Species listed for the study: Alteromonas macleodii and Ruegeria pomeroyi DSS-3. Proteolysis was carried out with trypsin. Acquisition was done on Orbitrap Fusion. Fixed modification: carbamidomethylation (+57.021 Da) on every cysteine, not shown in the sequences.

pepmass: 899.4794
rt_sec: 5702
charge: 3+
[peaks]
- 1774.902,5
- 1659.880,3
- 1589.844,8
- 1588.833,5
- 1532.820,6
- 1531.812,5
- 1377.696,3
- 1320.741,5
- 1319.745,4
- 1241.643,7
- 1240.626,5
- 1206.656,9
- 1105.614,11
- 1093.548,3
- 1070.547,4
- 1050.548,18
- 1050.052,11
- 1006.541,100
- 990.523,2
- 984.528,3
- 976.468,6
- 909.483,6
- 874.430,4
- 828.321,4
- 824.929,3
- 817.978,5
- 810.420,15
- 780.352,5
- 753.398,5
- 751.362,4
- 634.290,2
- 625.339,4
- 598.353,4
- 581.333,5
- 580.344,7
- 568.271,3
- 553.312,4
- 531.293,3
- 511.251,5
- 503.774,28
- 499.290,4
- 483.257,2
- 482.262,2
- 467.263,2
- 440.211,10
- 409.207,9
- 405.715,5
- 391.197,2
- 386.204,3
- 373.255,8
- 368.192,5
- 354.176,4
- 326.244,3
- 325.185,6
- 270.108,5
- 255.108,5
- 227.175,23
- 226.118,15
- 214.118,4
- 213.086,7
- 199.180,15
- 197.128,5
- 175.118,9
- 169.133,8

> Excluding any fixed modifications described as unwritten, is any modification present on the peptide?
No modification to report.

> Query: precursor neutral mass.
From (m/z − 1.00728) × 3 we get 2695.416 Da.

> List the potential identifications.
ILVNGTPQVDAGPDLTVPVGGAHDVVR
Confidence: confident, 99%

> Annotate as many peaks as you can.
1006.541	y10+
503.774	y10++
227.175	b2+
1050.548	y21++ iso1
810.420	y8+
199.180	a2+
226.118	int(PQ)
1105.614	y11+
1050.052	y21++
440.211	int(PQVD)
175.118	y1+
1206.656	y12+
373.255	y3+
169.133	int(VP-CO)
1589.844	y16+ iso1
580.344	b6-H2O+
213.086	int(PD)
325.185	int(PQV)
909.483	y9+
1532.820	y15+ iso1
270.108	int(GPD)
1320.741	y13+ iso1
1531.812	y15+
1588.833	y16+
197.128	int(VP)
511.251	int(PQVDA)
368.192	y7-H2O++
581.333	b6-NH3+
405.715	y8++
753.398	y7+
1774.902	y18+
1319.745	y13+
625.339	y5+
598.353	b6+
553.312	y11++
214.118	int(VN)
568.271	int(PQVDAG)
1659.880	y17+
1377.696	b14+
326.244	b3+